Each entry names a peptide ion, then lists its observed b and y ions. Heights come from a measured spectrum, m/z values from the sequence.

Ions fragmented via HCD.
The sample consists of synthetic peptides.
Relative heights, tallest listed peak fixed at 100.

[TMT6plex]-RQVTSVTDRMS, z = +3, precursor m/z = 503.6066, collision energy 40
106.050 [11.0] y_1
193.639 [20.0] b_1^2
237.090 [6.0] y_2
257.669 [29.0] b_2^2
307.203 [6.0] b_3^2
357.727 [8.0] b_4^2
386.271 [13.0] b_1
393.191 [44.0] y_3
401.243 [36.0] b_5^2
450.777 [18.0] b_6^2
501.301 [21.0] b_7^2
508.218 [16.0] y_4
558.814 [100.0] b_8^2
609.266 [71.0] y_5
708.334 [33.0] y_6
795.367 [48.0] y_7
801.478 [7.0] b_5
896.414 [31.0] y_8
995.483 [10.0] y_9
1116.621 [6.0] b_8
1123.541 [6.0] y_10

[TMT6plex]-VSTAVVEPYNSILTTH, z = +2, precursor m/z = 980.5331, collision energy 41
156.077 [100.0] y_1
257.124 [30.0] y_2
329.239 [25.0] b_1
358.172 [13.0] y_3
416.271 [14.0] b_2
471.256 [5.0] y_4
517.318 [22.0] b_3
588.355 [66.0] b_4
687.424 [75.0] b_5
786.492 [40.0] b_6
915.535 [50.0] b_7
1012.588 [1.0] b_8
1175.651 [2.0] b_9

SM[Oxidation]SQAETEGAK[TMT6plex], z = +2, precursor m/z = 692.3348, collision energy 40
235.075 [56.0] b_2
322.107 [13.0] b_3
376.276 [48.0] y_1
447.313 [20.0] y_2
450.165 [8.0] b_4
504.334 [100.0] y_3
521.202 [8.0] b_5
633.377 [48.0] y_4
734.425 [76.0] y_5
863.467 [49.0] y_6
934.504 [49.0] y_7
1062.563 [4.0] y_8
1149.595 [13.0] y_9

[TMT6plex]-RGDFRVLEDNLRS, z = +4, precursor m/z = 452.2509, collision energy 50
106.050 [7.0] y_1
193.639 [8.0] b_1^2
222.150 [5.0] b_2^2
262.151 [18.0] y_2
279.664 [100.0] b_3^2
287.835 [21.0] b_5^3
320.857 [3.0] b_6^3
353.198 [11.0] b_4^2
358.552 [2.0] b_7^3
375.235 [15.0] y_3
386.271 [5.0] b_1
401.566 [6.0] b_8^3
431.248 [9.0] b_5^2
439.909 [13.0] b_9^3
443.293 [3.0] b_2
477.923 [3.0] b_10^3
489.278 [20.0] y_4
537.325 [3.0] b_7^2
558.320 [15.0] b_3
601.846 [5.0] b_8^2
604.305 [8.0] y_5
659.359 [7.0] b_9^2
705.388 [14.0] b_4
733.348 [6.0] y_6
846.432 [4.0] y_7

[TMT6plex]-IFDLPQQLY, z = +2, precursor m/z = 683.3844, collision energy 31
182.081 [5.0] y_1
295.165 [6.0] y_2
343.254 [2.0] b_1
490.323 [2.0] b_2
605.350 [37.0] b_3
648.335 [2.0] y_5
718.434 [100.0] b_4
815.486 [2.0] b_5
943.545 [19.0] b_6
1071.604 [10.0] b_7

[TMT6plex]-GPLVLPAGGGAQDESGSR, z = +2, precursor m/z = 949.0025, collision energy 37
175.119 [13.0] y_1
262.151 [2.0] y_2
287.192 [35.0] b_1
319.172 [5.0] y_3
384.244 [8.0] b_2
406.204 [25.0] y_4
497.328 [75.0] b_3
535.247 [53.0] y_5
594.766 [2.0] y_13^2
596.397 [100.0] b_4
650.274 [4.0] y_6
709.481 [42.0] b_5
778.333 [2.0] y_7
806.534 [1.0] b_6
849.370 [1.0] y_8
877.571 [3.0] b_7
906.391 [2.0] y_9
934.592 [1.0] b_8
963.413 [3.0] y_10
991.614 [1.0] b_9
1020.434 [6.0] y_11
1048.635 [1.0] b_10
1091.471 [5.0] y_12
1119.672 [2.0] b_11
1188.524 [52.0] y_13
1301.608 [18.0] y_14
1362.758 [2.0] b_13
1400.676 [5.0] y_15
1513.760 [1.0] y_16
1610.813 [4.0] y_17
1722.886 [1.0] b_17

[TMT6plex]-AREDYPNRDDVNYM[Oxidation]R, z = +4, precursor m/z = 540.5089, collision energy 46
175.119 [19.0] y_1
229.158 [7.0] b_2^2
293.679 [5.0] b_3^2
301.207 [4.0] b_1
351.193 [100.0] b_4^2
411.218 [1.0] b_8^3
432.724 [15.0] b_5^2
449.560 [10.0] b_9^3
457.308 [1.0] b_2
481.251 [3.0] b_6^2
485.218 [1.0] y_3
487.902 [35.0] b_10^3
520.925 [2.0] b_11^3
538.272 [10.0] b_7^2
558.939 [8.0] b_12^3
599.261 [5.0] y_4
673.836 [1.0] b_9^2
698.329 [11.0] y_5
701.378 [8.0] b_4
731.350 [5.0] b_10^2
780.884 [2.0] b_11^2
837.905 [4.0] b_12^2